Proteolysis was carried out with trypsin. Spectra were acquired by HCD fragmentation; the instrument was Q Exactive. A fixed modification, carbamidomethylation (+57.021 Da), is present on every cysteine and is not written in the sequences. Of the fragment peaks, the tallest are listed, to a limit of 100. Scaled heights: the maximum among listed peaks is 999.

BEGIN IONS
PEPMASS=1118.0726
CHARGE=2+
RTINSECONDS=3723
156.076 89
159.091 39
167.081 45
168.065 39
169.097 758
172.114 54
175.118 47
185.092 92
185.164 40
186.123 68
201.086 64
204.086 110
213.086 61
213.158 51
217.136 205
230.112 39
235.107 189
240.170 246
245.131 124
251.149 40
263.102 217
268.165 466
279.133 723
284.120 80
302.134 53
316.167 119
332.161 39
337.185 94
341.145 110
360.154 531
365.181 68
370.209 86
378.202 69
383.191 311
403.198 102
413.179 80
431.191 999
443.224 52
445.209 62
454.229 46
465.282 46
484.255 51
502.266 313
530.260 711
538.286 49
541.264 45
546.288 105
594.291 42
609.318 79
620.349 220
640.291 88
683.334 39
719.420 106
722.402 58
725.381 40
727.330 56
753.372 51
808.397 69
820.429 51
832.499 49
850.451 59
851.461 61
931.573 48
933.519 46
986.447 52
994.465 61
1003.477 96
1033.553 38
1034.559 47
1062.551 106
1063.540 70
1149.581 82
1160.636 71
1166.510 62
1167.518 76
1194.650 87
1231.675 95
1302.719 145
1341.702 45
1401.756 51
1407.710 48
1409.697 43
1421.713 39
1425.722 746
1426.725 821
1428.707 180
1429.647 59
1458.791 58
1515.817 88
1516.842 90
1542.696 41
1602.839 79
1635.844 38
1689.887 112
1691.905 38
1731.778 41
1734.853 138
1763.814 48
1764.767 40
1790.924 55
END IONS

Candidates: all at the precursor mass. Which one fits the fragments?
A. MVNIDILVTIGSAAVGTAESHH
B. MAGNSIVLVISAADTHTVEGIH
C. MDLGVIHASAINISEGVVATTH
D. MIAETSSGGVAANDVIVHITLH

Chosen: D (MIAETSSGGVAANDVIVHITLH).

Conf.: very high
Assigned peaks: [(156.076, "y1"), (217.136, "a2"), (245.131, "b2"), (251.149, "y2-H2O"), (316.167, "b3"), (370.209, "y3"), (445.209, "b4"), (465.282, "y4-H2O"), (620.349, "y5"), (719.420, "y6"), (832.499, "y7"), (931.573, "y8"), (986.447, "b11-H2O"), (1160.636, "y10"), (1231.675, "y11"), (1302.719, "y12"), (1458.791, "y14"), (1515.817, "y15"), (1602.839, "y16"), (1689.887, "y17"), (1734.853, "b18-H2O"), (1790.924, "y18")]